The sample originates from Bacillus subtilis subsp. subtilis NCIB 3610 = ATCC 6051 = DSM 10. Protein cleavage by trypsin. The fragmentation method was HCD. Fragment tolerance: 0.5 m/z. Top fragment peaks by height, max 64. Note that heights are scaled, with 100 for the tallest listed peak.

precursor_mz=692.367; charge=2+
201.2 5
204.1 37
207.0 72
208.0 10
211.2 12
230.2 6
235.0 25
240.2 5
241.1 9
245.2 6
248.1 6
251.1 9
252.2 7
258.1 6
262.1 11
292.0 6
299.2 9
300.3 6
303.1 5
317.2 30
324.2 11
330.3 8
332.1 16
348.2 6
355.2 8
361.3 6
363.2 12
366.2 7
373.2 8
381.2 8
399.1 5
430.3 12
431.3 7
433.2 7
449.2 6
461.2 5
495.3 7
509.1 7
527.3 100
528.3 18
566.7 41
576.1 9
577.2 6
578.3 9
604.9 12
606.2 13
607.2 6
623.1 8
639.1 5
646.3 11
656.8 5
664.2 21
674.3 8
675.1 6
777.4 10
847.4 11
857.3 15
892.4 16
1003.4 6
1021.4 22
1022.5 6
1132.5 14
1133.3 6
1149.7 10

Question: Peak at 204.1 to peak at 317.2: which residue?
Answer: Here the gap is 113.1, a match for leucine or isoleucine (L/I) with its residue mass of 113.1.

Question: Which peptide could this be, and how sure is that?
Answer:
1. AYQEDLHPLLGK (prob. 0.99)

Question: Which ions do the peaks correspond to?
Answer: 204.1 -> y2, 207.0 -> a2, 235.0 -> b2, 317.2 -> y3, 363.2 -> b3, 430.3 -> y4, 527.3 -> y5, 528.3 -> y5 isotope, 607.2 -> b5, 646.3 -> y6-H2O, 656.8 -> y11^2, 664.2 -> y6, 777.4 -> y7, 857.3 -> b7, 892.4 -> y8, 1003.4 -> y9-H2O, 1021.4 -> y9, 1022.5 -> y9 isotope, 1132.5 -> y10-NH3, 1133.3 -> y10-NH3 isotope, 1149.7 -> y10